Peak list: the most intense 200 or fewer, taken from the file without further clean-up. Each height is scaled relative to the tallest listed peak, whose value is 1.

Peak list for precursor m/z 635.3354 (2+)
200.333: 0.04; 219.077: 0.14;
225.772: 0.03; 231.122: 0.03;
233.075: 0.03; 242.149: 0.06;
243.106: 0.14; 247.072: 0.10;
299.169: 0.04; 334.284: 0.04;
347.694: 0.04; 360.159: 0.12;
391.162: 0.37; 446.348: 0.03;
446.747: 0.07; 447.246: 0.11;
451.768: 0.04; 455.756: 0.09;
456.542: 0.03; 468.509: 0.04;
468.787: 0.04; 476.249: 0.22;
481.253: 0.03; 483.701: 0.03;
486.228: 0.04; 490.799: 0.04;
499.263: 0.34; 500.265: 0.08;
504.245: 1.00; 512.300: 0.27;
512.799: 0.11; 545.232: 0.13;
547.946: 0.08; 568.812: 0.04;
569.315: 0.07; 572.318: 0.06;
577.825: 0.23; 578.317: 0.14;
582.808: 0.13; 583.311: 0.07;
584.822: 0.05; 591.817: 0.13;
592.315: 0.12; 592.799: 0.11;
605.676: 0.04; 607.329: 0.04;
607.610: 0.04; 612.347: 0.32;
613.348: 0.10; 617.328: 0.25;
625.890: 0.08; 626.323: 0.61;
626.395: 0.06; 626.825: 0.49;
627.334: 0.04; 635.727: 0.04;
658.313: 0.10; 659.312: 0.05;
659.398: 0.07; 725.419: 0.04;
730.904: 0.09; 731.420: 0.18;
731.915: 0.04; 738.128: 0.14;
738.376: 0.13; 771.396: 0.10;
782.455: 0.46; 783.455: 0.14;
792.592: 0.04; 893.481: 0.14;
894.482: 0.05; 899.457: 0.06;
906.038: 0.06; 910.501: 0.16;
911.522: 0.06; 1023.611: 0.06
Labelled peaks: 243.106 (y2 +HS), 499.263 (y5 +GAK), 612.347 (y6 +I), 725.419 (y7 +I), 782.455 (y8 +G), 910.501 (y9 +Q), 455.756 (y9^2), 1023.611 (y10 +L), 512.300 (y10^2), 577.825 (y11^2 +M), 247.072 (b2 +DM), 360.159 (b3 +L), 545.232 (b5 +QG), 658.313 (b6 +I), 771.396 (b7 +I), 899.457 (b9 +GA), 582.808 (b11^2 +KH), 481.253 (y5-18), 893.481 (y9-17), 446.747 (y9-18^2), 447.246 (y9-17^2), 568.812 (y11-18^2), 569.315 (y11-17^2), 219.077 (a2), 626.323 (prec-18^2), 242.149 (int. LQ), 299.169 (int. LQG), 500.265 (y5 13C), 512.799 (y10^2 13C), 583.311 (b11^2 13C), 613.348 (y6 13C), 626.825 (prec-18^2 13C), 659.312 (b6 13C), 783.455 (y8 13C), 894.482 (y9-17 13C)
Candidate peptides:
1) DMLQGIIGAKHS	99%
Formula: C54H92N16O17S; Mass error: +1.2 ppm; Backbone bonds with an ion: 10 of 11; Source protein: Stomatin (STOM, P27105); Protein positions: 274-285; Protein's organism: Homo sapiens; Measured neutral mass: 1268.656 Da

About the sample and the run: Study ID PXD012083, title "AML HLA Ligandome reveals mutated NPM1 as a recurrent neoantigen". Material from Homo sapiens was analysed. The study profiles HLA class I and class II (HLA-DR) ligandomes of primary acute myeloid leukemia tumor samples and two AML cell lines to look for endogenous neoantigens from recurrent shared mutations such as NPM1. Thirteen patient PBMC samples were each measured three times with complementary acquisition methods on an Orbitrap Elite, and the cell lines were measured on a Fusion Lumos. Conditions of this sample: material: peripheral blood mononuclear cells; clinical group: acute myeloid leukemia; extract: HLA-bound peptides (immunoprecipitation). The peptides were measured without protease digestion. Which fragmentation method? CID.